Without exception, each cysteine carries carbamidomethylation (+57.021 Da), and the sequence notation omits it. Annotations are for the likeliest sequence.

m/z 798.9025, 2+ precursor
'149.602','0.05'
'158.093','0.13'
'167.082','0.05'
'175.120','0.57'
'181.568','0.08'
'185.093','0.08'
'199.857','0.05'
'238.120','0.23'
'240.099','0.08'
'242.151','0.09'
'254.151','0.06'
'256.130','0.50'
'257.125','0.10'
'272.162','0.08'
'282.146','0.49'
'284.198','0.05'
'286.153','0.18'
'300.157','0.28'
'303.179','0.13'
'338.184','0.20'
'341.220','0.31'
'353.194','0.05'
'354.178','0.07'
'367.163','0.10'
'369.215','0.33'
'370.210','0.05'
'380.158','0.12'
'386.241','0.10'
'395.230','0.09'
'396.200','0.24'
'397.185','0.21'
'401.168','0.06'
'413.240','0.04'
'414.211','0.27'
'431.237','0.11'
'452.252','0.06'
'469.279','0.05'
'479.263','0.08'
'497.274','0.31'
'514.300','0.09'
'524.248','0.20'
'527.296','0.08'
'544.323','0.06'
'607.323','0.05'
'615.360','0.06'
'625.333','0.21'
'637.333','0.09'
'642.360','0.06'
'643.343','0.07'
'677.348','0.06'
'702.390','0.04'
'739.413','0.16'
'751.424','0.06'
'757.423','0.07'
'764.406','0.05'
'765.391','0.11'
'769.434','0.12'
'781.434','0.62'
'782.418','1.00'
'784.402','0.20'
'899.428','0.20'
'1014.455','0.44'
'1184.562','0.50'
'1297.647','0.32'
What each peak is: 158.093 -> y1-NH3, 175.120 -> y1, 272.162 -> a2, 282.146 -> b2-H2O, 300.157 -> b2, 338.184 -> y2, 395.230 -> b3-H2O, 401.168 -> internal-K[Acetyl]DD, 413.240 -> b3, 524.248 -> y4, 637.333 -> y5, 784.402 -> y6, 899.428 -> y7, 1014.455 -> y8, 1184.562 -> y9, 1297.647 -> y10
Peptide call: EK[Acetyl]IK[Acetyl]DDFLGEYR [fairly confident]
Modifications: acetylation on K2 and acetylation on K4; Molecular formula: C72H109N17O24; Calculated monoisotopic mass: 1595.7831 Da; Mass error: +4.6 ppm; Explained intensity: 35%; Bonds covered: 9 of 11; Source protein: Ribokinase (RBK1, P25332); Observed mass: 1595.790 Da

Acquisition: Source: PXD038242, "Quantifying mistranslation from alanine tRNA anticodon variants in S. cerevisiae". Sample organism: Saccharomyces cerevisiae. Protein cleavage by trypsin. Peptides were fragmented with HCD and the spectra were recorded on Orbitrap Eclipse.